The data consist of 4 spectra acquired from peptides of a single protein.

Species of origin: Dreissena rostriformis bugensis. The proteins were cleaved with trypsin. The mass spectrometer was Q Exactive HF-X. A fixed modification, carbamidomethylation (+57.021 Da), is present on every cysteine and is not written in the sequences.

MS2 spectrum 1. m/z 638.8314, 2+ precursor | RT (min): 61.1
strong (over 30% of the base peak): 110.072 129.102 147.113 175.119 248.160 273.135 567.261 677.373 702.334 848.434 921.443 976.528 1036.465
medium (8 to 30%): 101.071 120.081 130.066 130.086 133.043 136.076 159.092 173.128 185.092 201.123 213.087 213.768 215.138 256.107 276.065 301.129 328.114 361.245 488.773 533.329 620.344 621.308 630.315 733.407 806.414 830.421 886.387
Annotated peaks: 147.113 is y1+ +K, 248.160 is y2+ +T, 361.245 is y3+ +L, 533.329 is y5+ +AT, 733.407 is y7+ +AE, 848.434 is y8+ +D, 976.528 is y9+ +K, 488.773 is y9++, 301.129 is b2+ +NW, 129.102 is y1-H2O+, 130.086 is y1-NH3+, 830.421 is y8-H2O+, 273.135 is a2+, 630.315 is prec-NH3++, 159.092 is Imm-W
Rank 1: NWKDAEATLTK [99%]

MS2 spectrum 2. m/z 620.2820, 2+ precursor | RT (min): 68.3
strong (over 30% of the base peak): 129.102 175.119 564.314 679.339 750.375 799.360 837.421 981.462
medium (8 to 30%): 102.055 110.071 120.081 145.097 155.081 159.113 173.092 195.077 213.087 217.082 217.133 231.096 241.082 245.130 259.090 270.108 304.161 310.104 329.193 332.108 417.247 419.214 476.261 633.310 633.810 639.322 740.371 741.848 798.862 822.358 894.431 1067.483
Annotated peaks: 175.119 is y1+ +R, 304.161 is y2+ +E, 417.247 is y3+ +L, 564.314 is y4+ +F, 679.339 is y5+ +D, 750.375 is y6+ +A, 419.214 is y7++ +S, 894.431 is y8+ +G, 981.462 is y9+ +S, 259.090 is b2+ +EE, 241.082 is b2-H2O+, 102.055 is a1+, 231.096 is a2+, 217.082 is int. ES, 120.081 is Imm-F
Rank 1: EESGSADFLER [90%]

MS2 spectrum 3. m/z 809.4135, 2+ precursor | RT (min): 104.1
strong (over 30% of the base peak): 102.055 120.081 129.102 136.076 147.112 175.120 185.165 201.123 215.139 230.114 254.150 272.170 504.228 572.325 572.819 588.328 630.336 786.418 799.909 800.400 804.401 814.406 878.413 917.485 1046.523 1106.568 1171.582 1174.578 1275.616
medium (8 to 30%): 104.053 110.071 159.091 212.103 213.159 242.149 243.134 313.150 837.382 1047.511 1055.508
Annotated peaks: 175.120 is y1+ +R, 588.328 is y4+ +WVQ, 804.401 is y6+ +TD, 917.485 is y7+ +I, 1046.523 is y8+ +E, 1174.578 is y9+ +Q, 1275.616 is y10+ +T, 201.123 is b2+ +IS, 254.150 is b3-H2O+, 800.400 is prec-H2O++, 212.103 is int. SAA-H2O, 230.114 is int. SAA, 102.055 is Imm-E, 159.091 is Imm-W
Rank 1: ISAATQEITDWVQR [99%]

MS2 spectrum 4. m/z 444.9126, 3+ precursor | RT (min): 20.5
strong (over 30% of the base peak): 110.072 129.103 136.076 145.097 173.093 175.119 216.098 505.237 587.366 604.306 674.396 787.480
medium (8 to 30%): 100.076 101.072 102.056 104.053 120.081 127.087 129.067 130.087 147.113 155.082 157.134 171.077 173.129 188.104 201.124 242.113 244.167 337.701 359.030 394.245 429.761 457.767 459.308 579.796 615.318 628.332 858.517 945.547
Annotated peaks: 175.119 is y1+ +R, 459.308 is y4+ +GVK, 587.366 is y6+ +GA, 674.396 is y7+ +S, 337.701 is y7++, 787.480 is y8+ +L, 394.245 is y8++, 858.517 is y9+ +A, 429.761 is y9++, 945.547 is y10+ +S, 173.093 is b2+ +AT, 155.082 is b2-H2O+, 145.097 is a2+, 101.072 is int. GA-CO, 129.067 is int. GA, 173.129 is int. LS-CO, 188.104 is int. TN-CO, 201.124 is int. LS, 216.098 is int. TN
Rank 1: ATNTSALSGAGVKR [99%]

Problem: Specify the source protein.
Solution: Sorting nexin-2 (DPMN_100729, A0A9D4LGF3, Dreissena polymorpha).

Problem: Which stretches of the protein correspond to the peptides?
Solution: EESGSADFLER (223-233), ATNTSALSGAGVKR (270-283), NWKDAEATLTK (416-426), ISAATQEITDWVQR (443-456).

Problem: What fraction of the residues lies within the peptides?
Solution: 50 of 519 residues; coverage 10%.